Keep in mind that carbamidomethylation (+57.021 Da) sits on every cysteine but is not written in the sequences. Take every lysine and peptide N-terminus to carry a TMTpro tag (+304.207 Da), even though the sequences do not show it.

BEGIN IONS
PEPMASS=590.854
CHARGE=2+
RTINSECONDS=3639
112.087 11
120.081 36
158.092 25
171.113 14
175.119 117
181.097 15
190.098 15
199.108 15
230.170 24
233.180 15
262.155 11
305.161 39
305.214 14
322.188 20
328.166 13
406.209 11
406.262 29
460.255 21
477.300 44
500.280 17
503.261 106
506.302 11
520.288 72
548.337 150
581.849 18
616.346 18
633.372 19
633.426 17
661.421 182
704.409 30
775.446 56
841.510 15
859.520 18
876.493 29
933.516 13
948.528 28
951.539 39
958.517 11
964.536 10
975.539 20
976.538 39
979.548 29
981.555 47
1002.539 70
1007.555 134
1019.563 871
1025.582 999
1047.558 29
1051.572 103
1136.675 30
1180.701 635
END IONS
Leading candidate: TAALPTFR
Posterior probability: 99%
Mods: only the fixed ones
Theoretical neutral mass: 1179.6936 Da
Interpreted peaks: 175.119 y_1; 322.188 y_2; 520.288 y_4; 633.372 y_5; 704.409 y_6; 775.446 y_7; 406.262 b_1; 477.300 b_2; 548.337 b_3; 661.421 b_4; 859.520 b_6; 158.092 y_1-NH3; 305.161 y_2-NH3; 406.209 y_3-NH3; 503.261 y_4-NH3; 616.346 y_5-NH3; 841.510 b_6-H2O; 633.426 a_4; 581.849 precursor-H2O^2+; 1180.701 precursor; 112.087 imm. R-NH3; 120.081 imm. F; 305.214 cleaved tag

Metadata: Taxonomy: Rattus norvegicus. Experimental condition: material: hippocampus; time: young adult (8 weeks old at start); tmt mix: ethanol gavage and water gavage rats; fraction: 10. Cleaved with trypsin. Which instrument? Q Exactive HF.